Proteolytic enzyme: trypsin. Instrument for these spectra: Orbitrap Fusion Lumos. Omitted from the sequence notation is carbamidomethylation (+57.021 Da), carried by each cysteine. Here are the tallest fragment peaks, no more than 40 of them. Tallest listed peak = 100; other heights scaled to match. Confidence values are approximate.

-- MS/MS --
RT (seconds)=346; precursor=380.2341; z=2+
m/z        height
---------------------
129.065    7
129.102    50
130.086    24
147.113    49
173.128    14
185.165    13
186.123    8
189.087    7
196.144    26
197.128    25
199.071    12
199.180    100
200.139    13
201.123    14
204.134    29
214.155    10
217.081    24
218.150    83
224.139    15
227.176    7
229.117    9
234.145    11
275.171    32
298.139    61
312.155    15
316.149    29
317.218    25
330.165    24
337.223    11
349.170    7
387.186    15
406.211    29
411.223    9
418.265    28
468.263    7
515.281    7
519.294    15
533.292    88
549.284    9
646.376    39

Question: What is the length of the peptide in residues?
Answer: Residues: 7.

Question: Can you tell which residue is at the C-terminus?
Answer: Lysine (K).

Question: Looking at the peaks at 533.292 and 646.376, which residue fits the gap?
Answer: Peak-to-peak difference 113.084; matches leucine or isoleucine (L/I), residue mass 113.084.

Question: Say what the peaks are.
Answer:
- y1, 147.113
- y2, 218.150
- y3, 317.218
- y4, 418.265
- y5, 533.292
- y6, 646.376
- b2, 227.176
- y1-18, 129.102
- y1-17, 130.086
- y2-18, 200.139
- y2-17, 201.123
- y5-18, 515.281
- a2, 199.180
- DT-28 internal, 189.087
- DT-18 internal, 199.071
- DT internal, 217.081
- ID internal, 229.117
- DTV-18 internal, 298.139
- IDT-18 internal, 312.155
- DTV internal, 316.149
- IDT internal, 330.165
- DTVA internal, 387.186

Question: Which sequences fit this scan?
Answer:
  LIDTVAK - 0.99

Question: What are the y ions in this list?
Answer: y1, y2, y3, y4, y5 and y6.